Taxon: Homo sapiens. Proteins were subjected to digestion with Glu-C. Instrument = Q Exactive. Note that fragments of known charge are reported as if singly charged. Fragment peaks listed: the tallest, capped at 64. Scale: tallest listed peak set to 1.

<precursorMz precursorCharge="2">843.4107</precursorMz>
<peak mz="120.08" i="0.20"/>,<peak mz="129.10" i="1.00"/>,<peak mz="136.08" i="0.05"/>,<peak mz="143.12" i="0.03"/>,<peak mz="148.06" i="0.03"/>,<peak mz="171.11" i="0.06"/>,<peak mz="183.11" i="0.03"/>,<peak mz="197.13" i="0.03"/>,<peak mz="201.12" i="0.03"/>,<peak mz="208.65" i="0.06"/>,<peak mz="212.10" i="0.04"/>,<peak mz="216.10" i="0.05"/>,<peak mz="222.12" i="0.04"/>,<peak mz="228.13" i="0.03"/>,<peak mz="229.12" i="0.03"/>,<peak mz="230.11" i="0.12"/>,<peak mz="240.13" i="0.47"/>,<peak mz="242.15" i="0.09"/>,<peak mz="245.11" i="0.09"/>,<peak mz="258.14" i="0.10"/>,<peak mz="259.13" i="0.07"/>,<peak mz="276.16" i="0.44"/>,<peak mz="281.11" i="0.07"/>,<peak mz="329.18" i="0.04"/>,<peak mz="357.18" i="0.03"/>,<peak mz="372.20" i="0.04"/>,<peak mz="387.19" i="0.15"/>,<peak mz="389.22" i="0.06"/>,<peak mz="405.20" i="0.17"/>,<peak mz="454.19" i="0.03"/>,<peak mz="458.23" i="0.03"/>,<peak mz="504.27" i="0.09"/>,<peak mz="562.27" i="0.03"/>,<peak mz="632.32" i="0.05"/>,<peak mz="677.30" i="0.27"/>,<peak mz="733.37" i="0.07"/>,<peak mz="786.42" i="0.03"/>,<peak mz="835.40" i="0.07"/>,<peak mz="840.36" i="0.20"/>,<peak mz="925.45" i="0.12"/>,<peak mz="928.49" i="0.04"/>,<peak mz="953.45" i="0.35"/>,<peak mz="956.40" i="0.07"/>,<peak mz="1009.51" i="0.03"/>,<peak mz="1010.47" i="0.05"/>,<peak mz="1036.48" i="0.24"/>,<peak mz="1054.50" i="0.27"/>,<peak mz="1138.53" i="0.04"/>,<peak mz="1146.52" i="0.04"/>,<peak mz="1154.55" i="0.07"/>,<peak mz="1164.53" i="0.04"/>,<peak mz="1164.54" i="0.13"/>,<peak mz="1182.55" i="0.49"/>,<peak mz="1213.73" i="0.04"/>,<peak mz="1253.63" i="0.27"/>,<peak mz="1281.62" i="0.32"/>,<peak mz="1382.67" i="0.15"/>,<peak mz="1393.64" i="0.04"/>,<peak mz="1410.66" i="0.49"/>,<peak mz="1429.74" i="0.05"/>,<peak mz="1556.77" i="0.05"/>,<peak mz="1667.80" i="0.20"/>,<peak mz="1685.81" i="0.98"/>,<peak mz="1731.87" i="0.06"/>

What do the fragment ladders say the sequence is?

Precursor: m/z 843.4107; charge: 2+; neutral mass: 1684.807 Da.

y series, reading in from the C-terminus, initial value water plus a proton (19.018):
y1 148.06: +129.04 = E
y2 276.16: +128.10 = K
y3 405.20: +129.04 = E
y4 504.27: +99.07 = V
y5 632.32: +128.05 = Q
y6 733.37: +101.05 = T
Spacing between the final y ion and MH+: 952.44 = residues not identified by this step

From the N-terminus, the b series, with one proton (1.007) as its origin:
b2 216.10: +215.09 = maybe N + T, or Q + S; order not shown
b3 372.20: +156.10 = R
b4 562.27: +190.07 = W(+3.99)
b5 677.30: +115.03 = D
b6 840.36: +163.06 = Y
b7 953.45: +113.09 = L/I
b8 1054.50: +101.05 = T
b9 1182.55: +128.05 = Q
b10 1281.62: +99.07 = V
b11 1410.66: +129.04 = E
MH+ less water exceeds the last b ion by 257.14, corresponding to maybe E + K, or R + T; order not shown

From these steps alone: [215.09 Da]RW[Trp->Kynurenin]DYLTQVEKE. Leu and Ile weigh the same, so both are written L.

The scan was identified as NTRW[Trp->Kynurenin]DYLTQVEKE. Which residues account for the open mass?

NT accounts for the 215.09 gap (calc. 215.091).
Whole peptide: calculated 1684.806 Da, measured 1684.807.

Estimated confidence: 90%
Annotated peaks:
y1+	148.06
y2+	276.16
y3+	405.20
y4+	504.27
y5+	632.32
y6+	733.37
b2+	216.10
b3+	372.20
b4+	562.27
b5+	677.30
b6+	840.36
b7+	953.45
b8+	1054.50
b9+	1182.55
b10+	1281.62
b11+	1410.66
y2-H2O+	258.14
y2-NH3+	259.13
y3-H2O+	387.19
b8-H2O+	1036.48
b9-H2O+	1164.54
b11-NH3+	1393.64
a7+	925.45
a9+	1154.55
a10+	1253.63
a11+	1382.67
precursor+	1685.81
internal VE-CO	201.12
internal TQ-H2O	212.10
internal QV	228.13
internal VE	229.12
internal TQ	230.11
internal TQV	329.18
internal QVE	357.18
internal TQVE	458.23
imm. Y	136.08